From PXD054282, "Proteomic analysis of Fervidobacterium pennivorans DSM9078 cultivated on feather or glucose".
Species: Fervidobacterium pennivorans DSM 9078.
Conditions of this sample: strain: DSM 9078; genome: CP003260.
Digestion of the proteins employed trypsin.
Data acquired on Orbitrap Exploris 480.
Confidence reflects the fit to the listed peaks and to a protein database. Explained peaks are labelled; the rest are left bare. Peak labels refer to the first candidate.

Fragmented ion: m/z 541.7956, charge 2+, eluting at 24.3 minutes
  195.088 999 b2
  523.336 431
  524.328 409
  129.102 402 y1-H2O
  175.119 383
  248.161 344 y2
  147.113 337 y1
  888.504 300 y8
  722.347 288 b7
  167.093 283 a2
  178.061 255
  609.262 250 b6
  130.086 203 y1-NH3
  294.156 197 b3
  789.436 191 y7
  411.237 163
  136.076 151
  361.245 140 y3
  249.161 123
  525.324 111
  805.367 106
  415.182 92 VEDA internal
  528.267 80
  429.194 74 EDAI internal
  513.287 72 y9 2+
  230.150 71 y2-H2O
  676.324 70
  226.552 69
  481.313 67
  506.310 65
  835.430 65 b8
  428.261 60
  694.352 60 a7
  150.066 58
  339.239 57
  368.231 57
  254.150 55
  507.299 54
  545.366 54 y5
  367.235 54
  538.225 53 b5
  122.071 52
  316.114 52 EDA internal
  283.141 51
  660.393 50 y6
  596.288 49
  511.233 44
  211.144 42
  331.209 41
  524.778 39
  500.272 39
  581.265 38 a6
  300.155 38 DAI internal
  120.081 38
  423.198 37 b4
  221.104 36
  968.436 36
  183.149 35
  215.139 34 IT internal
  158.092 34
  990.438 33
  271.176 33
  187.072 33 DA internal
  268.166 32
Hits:
1) GHVEDAIITK | confident, 99%
Modified residues: none; Formula: C47H79N13O16; Monoisotopic mass: 1081.5768 Da; Precursor mass error: -0.1 ppm; Intensity explained: 58%; From protein: (E)-4-hydroxy-3-methyl-but-2-enyl pyrophosphate reductase (Ferpe_1885, H9UEJ1); Neutral mass: 1081.577 Da